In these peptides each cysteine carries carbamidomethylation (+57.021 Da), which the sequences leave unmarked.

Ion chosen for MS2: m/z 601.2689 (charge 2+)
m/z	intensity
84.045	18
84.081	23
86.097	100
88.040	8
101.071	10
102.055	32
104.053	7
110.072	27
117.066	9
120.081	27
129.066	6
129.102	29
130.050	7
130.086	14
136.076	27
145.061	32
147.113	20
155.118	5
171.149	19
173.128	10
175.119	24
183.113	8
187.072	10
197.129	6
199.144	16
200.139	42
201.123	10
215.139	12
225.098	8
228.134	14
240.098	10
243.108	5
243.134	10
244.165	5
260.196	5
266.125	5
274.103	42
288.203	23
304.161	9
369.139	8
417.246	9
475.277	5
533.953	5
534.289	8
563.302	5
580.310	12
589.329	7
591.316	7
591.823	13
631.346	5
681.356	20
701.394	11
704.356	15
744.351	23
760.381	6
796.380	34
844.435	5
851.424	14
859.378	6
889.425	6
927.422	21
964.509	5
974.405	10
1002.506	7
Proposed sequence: SGEMDTYELR as its M+1 isotope (confidence 0.90); else NLDDPIDDER (confidence 0.05)
Calculated mass: 1199.5129 Da
Share of listed intensity explained: 43%
Measured neutral mass: 1200.523 Da (M+1 peak)
Matched peaks, taking the likeliest candidate: 84.045 (Imm-E-H2O) | 86.097 (Imm-L/I) | 88.040 (Imm-D) | 102.055 (Imm-E) | 104.053 (Imm-M) | 117.066 (a2) | 136.076 (Imm-Y) | 145.061 (b2) | 175.119 (y1) | 274.103 (b3) | 288.203 (y2) | 417.246 (y3) | 580.310 (y4) | 681.356 (y5) | 796.380 (y6) | 927.422 (y7)

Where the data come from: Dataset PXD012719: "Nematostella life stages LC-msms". The biological material was derived from Nematostella vectensis. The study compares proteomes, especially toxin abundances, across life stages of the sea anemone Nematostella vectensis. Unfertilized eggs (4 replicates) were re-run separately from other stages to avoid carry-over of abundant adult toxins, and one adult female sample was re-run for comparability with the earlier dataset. enzyme=trypsin. Acquired on Q Exactive with HCD.